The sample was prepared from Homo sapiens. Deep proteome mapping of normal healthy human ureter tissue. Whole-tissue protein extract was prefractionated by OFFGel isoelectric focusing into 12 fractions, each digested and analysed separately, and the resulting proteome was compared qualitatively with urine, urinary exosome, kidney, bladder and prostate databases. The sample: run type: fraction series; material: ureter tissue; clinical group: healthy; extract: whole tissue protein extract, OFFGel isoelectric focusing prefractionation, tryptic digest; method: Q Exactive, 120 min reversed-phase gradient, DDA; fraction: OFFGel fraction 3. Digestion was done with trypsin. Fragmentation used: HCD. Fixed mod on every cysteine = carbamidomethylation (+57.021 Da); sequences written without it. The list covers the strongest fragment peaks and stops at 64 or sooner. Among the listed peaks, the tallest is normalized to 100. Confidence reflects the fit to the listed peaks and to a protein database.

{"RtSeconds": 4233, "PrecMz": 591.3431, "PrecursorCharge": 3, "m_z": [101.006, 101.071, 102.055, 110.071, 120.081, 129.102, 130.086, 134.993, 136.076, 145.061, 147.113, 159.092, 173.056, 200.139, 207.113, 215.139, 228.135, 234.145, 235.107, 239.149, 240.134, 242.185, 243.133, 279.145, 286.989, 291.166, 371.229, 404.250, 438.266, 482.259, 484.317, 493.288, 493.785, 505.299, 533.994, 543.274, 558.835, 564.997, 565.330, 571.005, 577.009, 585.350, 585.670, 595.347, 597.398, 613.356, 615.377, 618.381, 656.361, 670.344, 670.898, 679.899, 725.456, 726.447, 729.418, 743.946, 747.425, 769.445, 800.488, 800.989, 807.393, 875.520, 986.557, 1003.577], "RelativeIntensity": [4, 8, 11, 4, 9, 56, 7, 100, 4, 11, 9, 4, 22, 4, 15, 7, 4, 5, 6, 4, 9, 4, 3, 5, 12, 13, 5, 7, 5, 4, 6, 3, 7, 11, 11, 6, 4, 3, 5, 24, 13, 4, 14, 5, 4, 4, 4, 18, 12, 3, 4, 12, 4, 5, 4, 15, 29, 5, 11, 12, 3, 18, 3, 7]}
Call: (carb)-ELKELIQKELTIGSK (0.99)
Elemental formula: C78H138N20O26
Calculated monoisotopic mass: 1771.0091 Da
Matched intensity: 60%
Bond coverage: 14 of 14
Protein's organism: Homo sapiens
Precursor neutral mass: 1771.007 Da
Residues whose order the peaks leave open: none
Ion assignments: 129.102 y1-H2O, 747.425 y7, 173.056 b1, 875.520 y8, 618.381 y6, 743.946 y13++, 585.670 p-NH3+++, 291.166 y3, 800.989 y14++ isotope, 679.899 y12++, 656.361 b5, 533.994 y14+++, 145.061 a1, 800.488 y14++, 102.055 imm. E, 505.299 y5, 147.113 y1, 101.071 imm. Q, 1003.577 y9, 215.139 internal-LT, 130.086 y1-NH3, 493.785 y9-NH3++, 404.250 y4, 543.274 b4, 484.317 internal-LKEL, 234.145 y2, 438.266 y8++, 371.229 internal-LKE, 769.445 b6, 242.185 internal-LK, 615.377 y11++, 729.418 y7-H2O, 558.835 y10++, 670.898 y12-H2O++, 243.133 internal-EL, 986.557 y9-NH3, 493.288 y9-H2O++